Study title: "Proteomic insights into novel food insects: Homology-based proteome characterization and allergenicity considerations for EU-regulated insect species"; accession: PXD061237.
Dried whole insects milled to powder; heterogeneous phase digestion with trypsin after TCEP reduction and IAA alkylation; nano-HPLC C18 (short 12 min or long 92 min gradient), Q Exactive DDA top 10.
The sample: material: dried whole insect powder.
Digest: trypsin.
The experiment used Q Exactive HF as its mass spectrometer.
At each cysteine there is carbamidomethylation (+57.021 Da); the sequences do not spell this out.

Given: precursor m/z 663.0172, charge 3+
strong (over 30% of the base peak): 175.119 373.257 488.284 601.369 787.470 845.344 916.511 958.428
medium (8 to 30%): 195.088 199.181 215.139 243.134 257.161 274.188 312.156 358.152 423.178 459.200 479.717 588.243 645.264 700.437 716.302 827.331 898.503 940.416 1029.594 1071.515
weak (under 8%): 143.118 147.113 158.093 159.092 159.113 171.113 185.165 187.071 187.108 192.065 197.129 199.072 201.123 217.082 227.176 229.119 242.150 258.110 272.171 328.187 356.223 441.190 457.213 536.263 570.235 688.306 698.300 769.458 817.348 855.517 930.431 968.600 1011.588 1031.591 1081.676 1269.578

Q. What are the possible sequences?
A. GHYTEGAELVDSVLEVIR, very likely

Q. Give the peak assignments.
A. 158.093 is y1-NH3 | 175.119 is y1 | 195.088 is b2 | 258.110 is int(EGA) | 328.187 is int(LVD) | 356.223 is y6-NH3^2+ | 358.152 is b3 | 423.178 is b8^2+ | 441.190 is b4-H2O | 459.200 is b4 | 479.717 is b9^2+ | 570.235 is b5-H2O | 588.243 is b5 | 645.264 is b6 | 688.306 is a7 | 716.302 is b7 | 817.348 is a8 | 827.331 is b8-H2O | 845.344 is b8 | 930.431 is a9 | 940.416 is b9-H2O | 958.428 is b9 | 1011.588 is y9-H2O | 1029.594 is y9

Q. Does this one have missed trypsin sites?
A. None present.

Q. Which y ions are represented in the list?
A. y1 and y9.

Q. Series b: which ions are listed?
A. b2, b3, b4, b5, b6, b7, b8 and b9.

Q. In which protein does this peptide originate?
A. Tr-type G domain-containing protein (HERILL_LOCUS7901, A0A7R8YWP7, Hermetia illucens), residues 32 to 49.